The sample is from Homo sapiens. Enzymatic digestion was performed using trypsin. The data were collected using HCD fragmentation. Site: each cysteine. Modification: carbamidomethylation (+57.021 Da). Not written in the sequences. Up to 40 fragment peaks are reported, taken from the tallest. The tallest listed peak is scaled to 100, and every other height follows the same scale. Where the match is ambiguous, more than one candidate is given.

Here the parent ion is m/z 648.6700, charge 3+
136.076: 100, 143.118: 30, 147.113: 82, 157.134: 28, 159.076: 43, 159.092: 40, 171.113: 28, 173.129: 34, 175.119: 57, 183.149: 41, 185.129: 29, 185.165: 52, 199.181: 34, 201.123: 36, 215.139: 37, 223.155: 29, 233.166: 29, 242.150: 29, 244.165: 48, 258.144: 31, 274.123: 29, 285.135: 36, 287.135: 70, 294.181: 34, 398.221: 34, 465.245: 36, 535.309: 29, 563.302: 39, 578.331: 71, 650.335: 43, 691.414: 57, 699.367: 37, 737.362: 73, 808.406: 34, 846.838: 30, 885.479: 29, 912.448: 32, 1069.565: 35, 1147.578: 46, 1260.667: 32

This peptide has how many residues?
17 amino acid residues.

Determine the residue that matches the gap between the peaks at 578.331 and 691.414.
Gap: 113.083 | Match: leucine or isoleucine (L/I) | Residue mass: 113.084

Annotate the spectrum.
ion	m/z
y1	147.11
b2	159.08
b3	287.14
y2	294.18
int. LFH	398.22
y4	465.25
y5	578.33
y6	691.41
y12²⁺	699.37
b8	912.45
y10	1147.58
y11	1260.67

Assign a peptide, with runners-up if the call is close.
- TGQLFHIDFGHILGNFK 0.90

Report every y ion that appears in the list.
y1, y2, y4, y5, y6, y10, y11 and y12.